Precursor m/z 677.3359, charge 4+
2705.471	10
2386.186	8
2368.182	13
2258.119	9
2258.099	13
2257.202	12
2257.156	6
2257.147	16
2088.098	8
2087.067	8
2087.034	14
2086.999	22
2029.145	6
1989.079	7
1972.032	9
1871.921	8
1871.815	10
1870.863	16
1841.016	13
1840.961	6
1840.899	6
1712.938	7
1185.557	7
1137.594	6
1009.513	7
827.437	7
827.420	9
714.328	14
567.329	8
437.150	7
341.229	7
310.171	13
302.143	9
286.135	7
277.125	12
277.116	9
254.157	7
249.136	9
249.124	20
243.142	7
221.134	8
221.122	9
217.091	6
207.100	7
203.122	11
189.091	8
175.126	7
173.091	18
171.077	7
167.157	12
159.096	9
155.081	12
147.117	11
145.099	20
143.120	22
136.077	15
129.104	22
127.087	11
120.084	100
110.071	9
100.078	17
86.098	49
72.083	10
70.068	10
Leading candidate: ATFEGIDMEAVNKYKDDVISGLYK (0.90)
Modifications: none | Monoisotopic mass: 2705.3258 Da | Precursor mass error: -4.2 ppm | Backbone bonds with an ion: 6 of 23 | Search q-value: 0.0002 | Observed mass: 2705.314 Da | Residues whose order the peaks leave open: A1-T2, F3-E4, G5-E9, A10-Y14, D16-L22, Y23-K24
Explained peaks:
2705.471	10 none
2386.186	8 none
2368.182	13 none
2258.119	9 y(20)
2258.099	13 none
2257.202	12 none
2257.156	6 none
2257.147	16 none
2088.098	8 none
2087.067	8 none
2087.034	14 none
2086.999	22 none
2029.145	6 none
1989.079	7 none
1972.032	9 none
1871.921	8 none
1871.815	10 none
1870.863	16 none
1841.016	13 none
1840.961	6 none
1840.899	6 none
1712.938	7 y(15)
1185.557	7 y(21)-NH3 2+
1137.594	6 y(10)
1009.513	7 y(9)
827.437	7 none
827.420	9 none
714.328	14 none
567.329	8 none
437.150	7 none
341.229	7 none
310.171	13 y(2)
302.143	9 b(3)-H2O
286.135	7 int(GID)
277.125	12 none
277.116	9 none
254.157	7 none
249.136	9 none
249.124	20 none
243.142	7 none
221.134	8 none
221.122	9 none
217.091	6 none
207.100	7 none
203.122	11 none
189.091	8 none
175.126	7 none
173.091	18 b(2)
171.077	7 none
167.157	12 none
159.096	9 none
155.081	12 b(2)-H2O
147.117	11 none
145.099	20 a(2)
143.120	22 none
136.077	15 imm. Y
129.104	22 none
127.087	11 none
120.084	100 none
110.071	9 none
100.078	17 none
86.098	49 imm. L/I
72.083	10 imm. V
70.068	10 none

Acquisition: The sample comes from Streptomyces globisporus. Streptomyces isolates from the rhizosphere of wild medicinal plants are screened for novel bioactive compounds, with shotgun proteomics used to support discovery and characterization. Isolates were grown in ISP-4 broth for three days and their intracellular proteins were profiled. Mycelium sonicated in ammonium bicarbonate, TCA/acetone precipitation, DTT reduction, iodoacetamide alkylation, trypsin/LysC digestion; microflow C18 LC (90 min gradient) on a TripleTOF 5600, positive ESI, data-dependent acquisition. Sample details: material: mycelium; setting: rhizosphere isolate of wild medicinal plants; medium: ISP-4 broth; time: 3 days growth; extract: intracellular proteins, tryptic digest. The protease here was trypsin. Instrument | TripleTOF 5600.